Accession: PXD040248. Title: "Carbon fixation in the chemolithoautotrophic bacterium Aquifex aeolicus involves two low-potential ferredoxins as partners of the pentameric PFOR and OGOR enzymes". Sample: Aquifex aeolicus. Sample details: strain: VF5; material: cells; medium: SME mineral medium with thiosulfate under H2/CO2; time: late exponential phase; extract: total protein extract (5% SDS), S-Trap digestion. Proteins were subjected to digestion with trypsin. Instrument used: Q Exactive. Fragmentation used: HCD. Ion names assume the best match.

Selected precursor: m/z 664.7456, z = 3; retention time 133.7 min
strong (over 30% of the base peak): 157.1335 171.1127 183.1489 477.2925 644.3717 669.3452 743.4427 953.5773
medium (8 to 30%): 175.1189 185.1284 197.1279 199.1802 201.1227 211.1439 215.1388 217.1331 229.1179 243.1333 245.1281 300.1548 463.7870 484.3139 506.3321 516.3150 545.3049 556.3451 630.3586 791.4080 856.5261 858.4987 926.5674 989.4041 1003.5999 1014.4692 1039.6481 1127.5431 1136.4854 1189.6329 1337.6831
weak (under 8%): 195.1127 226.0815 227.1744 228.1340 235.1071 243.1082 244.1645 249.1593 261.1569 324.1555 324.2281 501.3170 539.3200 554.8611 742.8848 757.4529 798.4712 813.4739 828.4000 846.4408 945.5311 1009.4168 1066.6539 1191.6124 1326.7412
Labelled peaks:
- y1 +R, 175.1189
- y4 +QVV, 501.3170
- y5 +E, 630.3586
- y6 +L, 743.4427
- y7 +I, 856.5261
- y8 +P, 953.5773
- y8^2, 477.2925
- y9 +L, 1066.6539
- b5, 556.3451
- b8 +KEL, 926.5674
- b8^2, 463.7870
- b9 +L, 1039.6481
- b5-17, 539.3200
- internal LLP, 324.2281
- internal KELL, 484.3139
Peptide matches:
1. KITNVKELLPILEQVVR (0.99)
Modified residues: none
Calculated monoisotopic mass: 1991.2143 Da
Bonds covered: 8 of 16
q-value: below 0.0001
Protein match: Chaperonin GroEL (groEL, O67943)
Organism: Aquifex aeolicus
Measured neutral mass: 1991.215 Da
Residues the ladder does not order: K1-V5, K6-L8, Q14-V16